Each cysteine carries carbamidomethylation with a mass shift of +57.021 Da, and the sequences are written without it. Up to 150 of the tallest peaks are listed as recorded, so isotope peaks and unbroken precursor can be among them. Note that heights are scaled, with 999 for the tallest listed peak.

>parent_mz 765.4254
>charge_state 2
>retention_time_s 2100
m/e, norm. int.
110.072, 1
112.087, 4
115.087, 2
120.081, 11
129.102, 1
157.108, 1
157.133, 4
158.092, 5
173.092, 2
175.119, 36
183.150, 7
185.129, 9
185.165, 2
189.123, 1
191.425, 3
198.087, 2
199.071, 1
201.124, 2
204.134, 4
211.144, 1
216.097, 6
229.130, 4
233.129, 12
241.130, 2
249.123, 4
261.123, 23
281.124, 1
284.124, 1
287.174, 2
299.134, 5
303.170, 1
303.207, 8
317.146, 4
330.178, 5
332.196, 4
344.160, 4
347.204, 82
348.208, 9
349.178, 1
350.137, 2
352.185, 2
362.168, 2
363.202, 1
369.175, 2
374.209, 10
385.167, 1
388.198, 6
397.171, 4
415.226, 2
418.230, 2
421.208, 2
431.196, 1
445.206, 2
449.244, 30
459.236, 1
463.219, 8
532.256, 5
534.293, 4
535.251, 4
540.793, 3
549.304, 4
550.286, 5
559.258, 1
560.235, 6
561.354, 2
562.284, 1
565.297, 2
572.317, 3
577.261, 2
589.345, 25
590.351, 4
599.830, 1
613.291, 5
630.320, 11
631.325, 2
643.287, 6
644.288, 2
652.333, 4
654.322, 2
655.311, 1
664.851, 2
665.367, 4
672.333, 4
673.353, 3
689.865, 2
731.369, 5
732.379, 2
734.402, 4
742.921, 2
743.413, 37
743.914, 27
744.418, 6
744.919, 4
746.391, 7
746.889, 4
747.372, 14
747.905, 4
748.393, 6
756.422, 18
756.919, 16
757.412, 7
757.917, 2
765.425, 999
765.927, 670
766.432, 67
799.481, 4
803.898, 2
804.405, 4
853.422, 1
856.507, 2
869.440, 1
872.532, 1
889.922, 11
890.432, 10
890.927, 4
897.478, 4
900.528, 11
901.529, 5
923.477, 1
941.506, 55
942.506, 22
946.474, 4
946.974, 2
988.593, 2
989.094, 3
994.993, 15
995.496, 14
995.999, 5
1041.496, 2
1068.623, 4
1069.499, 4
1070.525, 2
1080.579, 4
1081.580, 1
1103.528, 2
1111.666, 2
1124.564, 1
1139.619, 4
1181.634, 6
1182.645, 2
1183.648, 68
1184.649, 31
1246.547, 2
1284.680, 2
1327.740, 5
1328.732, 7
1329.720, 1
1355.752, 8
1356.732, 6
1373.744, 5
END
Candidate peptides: {"IAFTRPLTPADTAR": 0.99}
Modified residues: none; Formula: C68H112N20O20; Calculated mass: 1528.8362 Da; Intensity explained: 82%; Protein match: N-acetyltransferase domain-containing protein (FRAAL3741, Q0RJC8); Species: Frankia alni
Matched peaks: 112.087 -> imm R-NH3; 120.081 -> imm F; 157.108 -> y1-H2O; 157.133 -> a2; 158.092 -> y1-NH3; 173.092 -> TA internal; 175.119 -> y1; 183.150 -> PL-CO internal; 185.129 -> b2; 211.144 -> PL internal; 229.130 -> y2-NH3; 249.123 -> FT internal; 284.124 -> PAD internal; 330.178 -> y3-NH3; 332.196 -> b3; 347.204 -> y3; 348.208 -> y3 isotope; 445.206 -> y4-NH3; 540.793 -> y10-NH3++; 549.304 -> y10++; 561.354 -> a5; 572.317 -> b5-NH3; 589.345 -> b5; 590.351 -> b5 isotope; 599.830 -> y11++; 613.291 -> y6-NH3; 630.320 -> y6; 631.325 -> y6 isotope; 664.851 -> y12-NH3++; 731.369 -> y7; 732.379 -> y7 isotope; 756.422 -> precursor-H2O++; 756.919 -> precursor-H2O++ isotope; 765.425 -> precursor++; 765.927 -> precursor++ isotope; 766.432 -> precursor++ 2nd isotope; 799.481 -> b7; 872.532 -> a8; 900.528 -> b8; 901.529 -> b8 isotope; 941.506 -> y9; 942.506 -> y9 isotope; 1068.623 -> b10; 1080.579 -> y10-NH3; 1081.580 -> y10-NH3 isotope; 1181.634 -> y11-NH3; 1182.645 -> y11-NH3 isotope; 1183.648 -> b11; 1184.649 -> b11 isotope

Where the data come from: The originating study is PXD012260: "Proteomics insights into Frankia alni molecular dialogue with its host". Species sampled: Frankia alni ACN14a. Recorded for this sample: strain: ACN14a. Protease used: trypsin. The experiment used Q Exactive as its mass spectrometer.